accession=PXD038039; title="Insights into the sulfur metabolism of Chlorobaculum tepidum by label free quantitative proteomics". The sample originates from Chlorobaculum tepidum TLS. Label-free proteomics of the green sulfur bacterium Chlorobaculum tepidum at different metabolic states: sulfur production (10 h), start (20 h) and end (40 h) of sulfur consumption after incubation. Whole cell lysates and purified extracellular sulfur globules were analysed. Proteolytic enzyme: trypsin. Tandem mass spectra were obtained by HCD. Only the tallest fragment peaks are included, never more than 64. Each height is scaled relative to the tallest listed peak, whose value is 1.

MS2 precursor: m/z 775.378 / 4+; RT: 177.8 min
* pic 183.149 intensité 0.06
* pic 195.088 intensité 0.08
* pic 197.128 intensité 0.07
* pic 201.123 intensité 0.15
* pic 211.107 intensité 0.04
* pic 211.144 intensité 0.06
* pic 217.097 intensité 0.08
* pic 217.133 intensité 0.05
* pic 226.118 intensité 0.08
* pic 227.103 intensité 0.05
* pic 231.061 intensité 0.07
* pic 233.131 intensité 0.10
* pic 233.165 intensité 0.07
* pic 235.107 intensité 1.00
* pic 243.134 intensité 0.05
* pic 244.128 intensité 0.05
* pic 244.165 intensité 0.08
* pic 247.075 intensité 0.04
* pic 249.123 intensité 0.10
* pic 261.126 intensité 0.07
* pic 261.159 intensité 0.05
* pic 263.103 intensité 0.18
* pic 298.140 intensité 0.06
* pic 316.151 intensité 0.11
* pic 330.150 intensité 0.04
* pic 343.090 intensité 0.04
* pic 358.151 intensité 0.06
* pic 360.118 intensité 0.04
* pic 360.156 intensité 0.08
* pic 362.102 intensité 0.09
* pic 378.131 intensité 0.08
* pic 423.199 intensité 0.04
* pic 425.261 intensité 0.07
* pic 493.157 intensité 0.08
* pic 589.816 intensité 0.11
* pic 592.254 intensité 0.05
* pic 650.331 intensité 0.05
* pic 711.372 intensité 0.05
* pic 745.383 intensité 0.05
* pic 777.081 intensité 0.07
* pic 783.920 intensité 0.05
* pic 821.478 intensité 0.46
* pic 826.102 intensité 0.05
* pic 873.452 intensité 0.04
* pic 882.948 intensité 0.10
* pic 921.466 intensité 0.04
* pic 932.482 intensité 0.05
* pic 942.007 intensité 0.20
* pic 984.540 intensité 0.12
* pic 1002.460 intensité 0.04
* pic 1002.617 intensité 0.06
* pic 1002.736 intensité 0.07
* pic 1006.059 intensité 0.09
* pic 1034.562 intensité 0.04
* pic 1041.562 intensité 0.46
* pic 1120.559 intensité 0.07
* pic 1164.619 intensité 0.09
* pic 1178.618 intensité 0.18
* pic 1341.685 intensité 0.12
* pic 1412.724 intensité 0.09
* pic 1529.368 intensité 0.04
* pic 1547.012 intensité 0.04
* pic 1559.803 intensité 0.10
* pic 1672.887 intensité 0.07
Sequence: DFDDMFTTDKPIIFAYHGYPWLIHR
How sure: 0.99
PTMs: none
Chemical formula: C148H204N34O38S
Calculated mass: 3097.4796 Da
Explained intensity: 66%
Backbone bonds with an ion: 15 of 24
Peak labels:
ion	m/z
internal-PI-CO	183.15
internal-HG	195.09
internal-PI	211.14
internal-DD	231.06
internal-IF-CO	233.17
a2	235.11
internal-DK	244.13
internal-DM	247.08
internal-FT	249.12
internal-IF	261.16
b2	263.10
internal-YHG	358.15
b3-H2O	360.12
internal-DDM	362.10
b3	378.13
y3	425.26
b4	493.16
y9²⁺	589.82
y6	821.48
y15²⁺	942.01
y7	984.54
y16²⁺	1006.06
y8	1041.56
y19²⁺	1164.62
y9	1178.62
y10	1341.69
y11	1412.72
y12	1559.80
y13	1672.89